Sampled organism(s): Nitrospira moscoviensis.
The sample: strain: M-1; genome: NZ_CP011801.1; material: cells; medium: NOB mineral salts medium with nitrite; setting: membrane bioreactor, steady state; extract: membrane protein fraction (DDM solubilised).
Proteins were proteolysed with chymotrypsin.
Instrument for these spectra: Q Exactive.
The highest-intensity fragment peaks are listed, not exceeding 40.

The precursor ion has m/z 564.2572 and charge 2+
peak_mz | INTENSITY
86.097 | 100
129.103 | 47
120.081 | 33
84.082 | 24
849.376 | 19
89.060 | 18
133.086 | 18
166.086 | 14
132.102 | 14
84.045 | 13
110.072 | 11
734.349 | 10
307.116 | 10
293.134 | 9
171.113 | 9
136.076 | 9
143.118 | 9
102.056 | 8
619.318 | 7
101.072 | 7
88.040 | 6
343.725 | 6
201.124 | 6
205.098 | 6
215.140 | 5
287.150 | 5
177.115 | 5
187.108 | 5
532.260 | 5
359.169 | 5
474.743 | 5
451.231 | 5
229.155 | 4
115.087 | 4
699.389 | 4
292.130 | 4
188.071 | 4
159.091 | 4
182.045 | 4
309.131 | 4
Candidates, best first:
* DSRFLDDM[+15.9949]L	99%
PTMs: oxidation on M8
Chemical formula: C47H74N12O18S
Calculated monoisotopic mass: 1126.4965 Da
Intensity explained: 42%
Cleavages seen: 5 of 8
Observed mass: 1126.500 Da
Stretches of unproven order: D1-R3, F4-L5
Peaks accounted for: 86.097 is immonium L/I, 120.081 is immonium F, 849.376 is b7, 132.102 is y1, 734.349 is b6, 619.318 is b5, 88.040 is a1, 215.140 is y2-CH4SO, 532.260 is p-CH4SO++, 359.169 is b3